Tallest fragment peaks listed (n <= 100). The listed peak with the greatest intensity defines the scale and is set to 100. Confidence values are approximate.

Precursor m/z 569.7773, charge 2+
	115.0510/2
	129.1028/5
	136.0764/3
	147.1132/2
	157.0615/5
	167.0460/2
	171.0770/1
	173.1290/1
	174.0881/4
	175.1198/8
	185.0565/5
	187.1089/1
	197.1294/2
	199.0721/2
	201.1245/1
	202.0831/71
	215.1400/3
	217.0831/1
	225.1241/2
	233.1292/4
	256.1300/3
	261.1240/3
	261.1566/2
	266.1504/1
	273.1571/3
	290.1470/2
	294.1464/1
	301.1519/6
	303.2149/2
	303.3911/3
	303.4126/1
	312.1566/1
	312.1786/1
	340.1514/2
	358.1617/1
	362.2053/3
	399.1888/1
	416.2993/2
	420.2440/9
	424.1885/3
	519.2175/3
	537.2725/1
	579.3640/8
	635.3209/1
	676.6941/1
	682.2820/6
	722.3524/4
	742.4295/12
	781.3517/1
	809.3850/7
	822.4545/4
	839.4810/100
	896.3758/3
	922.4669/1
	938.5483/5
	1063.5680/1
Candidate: ESLSSC(+57.02)LTNK
P(correct): 90%
Competing matches: none
Precursor error: +5.7 ppm; Explained intensity: 9%; Cleavages seen: 7 of 9; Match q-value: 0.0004; Source protein: Serine hydroxymethyltransferase (Shmt, Q9W457); Protein's organism: Drosophila melanogaster; Specificity: one end was not made by the enzyme; Stretches of unproven order: E1-S2, C6-L7
Peak labels: y1 147.1132, y2 261.1566, y3 362.2053, y5 635.3209, y6 722.3524, y7 809.3850, y8 922.4669, b2 217.0831, y1-H2O 129.1028, b2-H2O 199.0721, b3-H2O 312.1566, b4-H2O 399.1888

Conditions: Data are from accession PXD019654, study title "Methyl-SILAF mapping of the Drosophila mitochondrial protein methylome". Organism: Drosophila melanogaster. Proteolysis was carried out with trypsin. The method of fragmentation was HCD.